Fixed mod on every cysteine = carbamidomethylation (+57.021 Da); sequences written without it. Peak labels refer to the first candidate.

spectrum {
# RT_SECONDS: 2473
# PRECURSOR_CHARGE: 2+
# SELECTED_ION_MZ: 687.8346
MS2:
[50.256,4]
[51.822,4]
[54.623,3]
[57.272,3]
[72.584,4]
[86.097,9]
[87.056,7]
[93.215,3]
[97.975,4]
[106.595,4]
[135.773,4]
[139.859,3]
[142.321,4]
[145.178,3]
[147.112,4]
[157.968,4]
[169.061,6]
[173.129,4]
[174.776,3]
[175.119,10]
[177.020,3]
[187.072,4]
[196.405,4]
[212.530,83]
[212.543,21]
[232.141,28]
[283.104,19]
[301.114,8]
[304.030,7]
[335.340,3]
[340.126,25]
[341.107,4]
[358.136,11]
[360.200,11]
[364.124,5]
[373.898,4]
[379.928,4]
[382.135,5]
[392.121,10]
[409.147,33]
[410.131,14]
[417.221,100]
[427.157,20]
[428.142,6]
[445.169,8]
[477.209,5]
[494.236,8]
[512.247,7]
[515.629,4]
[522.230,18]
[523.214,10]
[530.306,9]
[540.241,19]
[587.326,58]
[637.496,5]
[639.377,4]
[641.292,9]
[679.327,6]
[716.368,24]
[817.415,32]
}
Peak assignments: 175.119 [y1] | 232.141 [y2] | 360.200 [y3] | 417.221 [y4] | 530.306 [y5] | 587.326 [y6] | 716.368 [y7] | 817.415 [y8] | 187.072 [b2] | 301.114 [b3] | 358.136 [b4] | 445.169 [b5] | 169.061 [b2-H2O] | 283.104 [b3-H2O] | 340.126 [b4-H2O] | 341.107 [b4-NH3] | 427.157 [b5-H2O] | 428.142 [b5-NH3] | 540.241 [b6-H2O] | 641.292 [b7-H2O] | 679.327 [precursor-NH3²⁺] | 86.097 [imm(L/I)] | 87.056 [imm(N)]
Top hit: EGNGSITEGIGQGR (99%)
Modified residues: none
Elemental formula: C54H91N19O23
Cleavages seen: 12 of 13
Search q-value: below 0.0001
From protein: Cysteine synthase 1 (CNAG_05028, J9VJ90)
Position in protein: 255-268
Precursor neutral mass: 1373.655 Da
Stretches of unproven order: E1-G2

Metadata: The sample was prepared from Cryptococcus neoformans VNI. The sample: strain: clinical isolate 2807 (VNI); material: cytoplasmic protein extract of yeast cells; medium: minimal medium. The protein sample was treated with trypsin for digestion. Tandem mass spectra were obtained on Q Exactive HF.